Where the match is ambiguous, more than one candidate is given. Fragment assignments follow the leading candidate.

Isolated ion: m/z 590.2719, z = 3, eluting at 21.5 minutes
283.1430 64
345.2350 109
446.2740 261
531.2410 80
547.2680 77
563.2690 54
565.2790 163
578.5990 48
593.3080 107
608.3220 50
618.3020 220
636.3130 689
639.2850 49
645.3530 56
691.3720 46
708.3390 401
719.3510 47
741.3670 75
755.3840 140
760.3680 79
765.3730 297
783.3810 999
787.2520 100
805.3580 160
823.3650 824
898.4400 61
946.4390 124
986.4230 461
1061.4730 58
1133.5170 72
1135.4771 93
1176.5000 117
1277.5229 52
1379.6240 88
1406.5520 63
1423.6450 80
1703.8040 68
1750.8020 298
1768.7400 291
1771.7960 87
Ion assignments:
ion	m/z
b6++	283.14
y4+	446.27
b10++	531.24
b6-H2O+	547.27
b6+	565.28
y5+	593.31
a7+	608.32
b7-H2O+	618.30
b7+	636.31
y6+	708.34
a8+	755.38
b8-H2O+	765.37
b8+	783.38
y7-H2O+	805.36
y7+	823.37
b9+	946.44
y8+	986.42
b10+	1061.47
b11+	1176.50
Candidate: EGVHAAAFYDDM(+15.99)TLGR, probability 90%
Theoretical neutral mass: 1767.7886 Da; Precursor error: +3.0 ppm; Intensity explained: 73%; Backbone bonds with an ion: 7 of 15; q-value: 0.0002; Specificity: one end was not made by the enzyme

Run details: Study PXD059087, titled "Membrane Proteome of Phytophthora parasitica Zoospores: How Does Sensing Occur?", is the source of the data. The sample derives from Phytophthora nicotianae. The sample: material: zoospore flagella membrane fraction; time: zoospore stage; medium: V8 liquid medium, then 2% water agar for 7 days, zoospores released in water; extract: membrane-enriched (Mem-PER), SDS-PAGE gel band in-gel tryptic digest. The digestion used trypsin. The instrument in this experiment was timsTOF Pro.